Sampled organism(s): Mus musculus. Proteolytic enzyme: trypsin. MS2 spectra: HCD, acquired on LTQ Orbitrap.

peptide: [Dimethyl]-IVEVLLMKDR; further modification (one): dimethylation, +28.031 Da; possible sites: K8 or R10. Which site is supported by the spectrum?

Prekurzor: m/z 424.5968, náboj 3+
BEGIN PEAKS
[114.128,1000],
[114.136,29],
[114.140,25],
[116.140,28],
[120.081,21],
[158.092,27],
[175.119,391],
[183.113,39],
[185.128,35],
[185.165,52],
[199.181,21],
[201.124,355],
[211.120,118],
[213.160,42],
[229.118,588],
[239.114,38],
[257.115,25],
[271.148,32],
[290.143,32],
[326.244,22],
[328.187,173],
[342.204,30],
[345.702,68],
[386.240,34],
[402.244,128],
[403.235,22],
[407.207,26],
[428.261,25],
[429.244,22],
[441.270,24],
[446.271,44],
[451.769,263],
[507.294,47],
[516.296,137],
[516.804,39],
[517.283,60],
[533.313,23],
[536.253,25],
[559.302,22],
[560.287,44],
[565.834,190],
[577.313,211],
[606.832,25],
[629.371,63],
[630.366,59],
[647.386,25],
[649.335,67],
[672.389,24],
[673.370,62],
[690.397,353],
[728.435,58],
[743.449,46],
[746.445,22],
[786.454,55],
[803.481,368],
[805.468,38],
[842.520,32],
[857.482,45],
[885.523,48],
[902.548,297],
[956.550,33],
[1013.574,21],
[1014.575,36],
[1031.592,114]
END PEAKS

Site assignment: K8 ([Dimethyl]-IVEVLLMK[Dimethyl]DR). Take y1 at 175.119 and y2 at 290.143: this evidence fits K8 and not R10.

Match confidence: highly likely
Fragment matches: 114.128 is a1 | 158.092 is y1-NH3 | 175.119 is y1 | 185.165 is VL-CO internal | 201.124 is VE-CO internal | 213.160 is VL internal | 229.118 is VE internal | 290.143 is y2 | 326.244 is VLL internal | 328.187 is VEV internal | 342.204 is EVL internal | 345.702 is y5²⁺ | 402.244 is y6²⁺ | 428.261 is y3-H2O | 429.244 is y3-NH3 | 441.270 is VEVL internal | 446.271 is y3 | 507.294 is y8-H2O²⁺ | 516.296 is y8²⁺ | 559.302 is y4-H2O | 560.287 is y4-NH3 | 565.834 is y9²⁺ | 577.313 is y4 | 672.389 is y5-H2O | 673.370 is y5-NH3 | 690.397 is y5 | 786.454 is y6-NH3 | 803.481 is y6 | 885.523 is y7-NH3 | 902.548 is y7 | 1013.574 is y8-H2O | 1014.575 is y8-NH3 | 1031.592 is y8